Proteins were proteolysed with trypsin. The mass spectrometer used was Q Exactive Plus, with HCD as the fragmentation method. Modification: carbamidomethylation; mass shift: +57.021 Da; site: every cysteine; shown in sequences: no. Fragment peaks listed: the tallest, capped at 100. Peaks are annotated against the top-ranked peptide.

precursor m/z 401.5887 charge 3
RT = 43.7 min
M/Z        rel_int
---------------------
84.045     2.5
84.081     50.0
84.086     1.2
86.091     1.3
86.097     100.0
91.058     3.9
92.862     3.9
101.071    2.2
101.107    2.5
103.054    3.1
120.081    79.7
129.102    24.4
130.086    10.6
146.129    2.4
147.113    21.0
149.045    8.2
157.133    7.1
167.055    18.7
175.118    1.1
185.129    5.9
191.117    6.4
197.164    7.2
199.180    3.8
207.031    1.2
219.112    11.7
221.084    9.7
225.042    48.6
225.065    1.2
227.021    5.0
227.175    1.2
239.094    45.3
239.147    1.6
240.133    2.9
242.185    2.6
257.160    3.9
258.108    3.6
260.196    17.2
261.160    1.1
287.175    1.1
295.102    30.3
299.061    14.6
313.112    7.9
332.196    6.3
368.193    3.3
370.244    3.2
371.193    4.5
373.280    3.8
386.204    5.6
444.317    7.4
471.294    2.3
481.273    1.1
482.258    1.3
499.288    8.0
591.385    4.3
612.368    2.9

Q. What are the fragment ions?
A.
147.113 y1
260.196 y2
373.280 y3
444.317 y4
591.385 y5
257.160 b2
386.204 b3
499.288 b4
612.368 b5
129.102 y1-H2O
130.086 y1-NH3
242.185 y2-H2O
239.147 b2-H2O
240.133 b2-NH3
120.081 b2-H2O(2+)
368.193 b3-H2O
481.273 b4-H2O
482.258 b4-NH3
101.107 a1
471.294 a4
157.133 int(AI-CO)
185.129 int(AI)
191.117 int(FA-CO)
199.180 int(LL-CO)
219.112 int(FA)
227.175 int(LL)
258.108 int(QE)
261.160 int(LF)
332.196 int(LFA)
371.193 int(QEL)
84.045 E-H2O immonium
84.081 K-NH3 immonium
86.097 L/I immonium
101.071 Q immonium

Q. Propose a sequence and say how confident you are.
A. KQELLFAILK
Posterior probability: 99%

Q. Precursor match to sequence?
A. Error +0.7 ppm vs. calculated m/z 401.5884.

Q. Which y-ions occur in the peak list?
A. y1, y2, y3, y4 and y5.

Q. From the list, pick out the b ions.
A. b2, b3, b4 and b5.

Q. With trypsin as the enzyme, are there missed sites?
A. The chain stayed uncut after K1, which makes 1.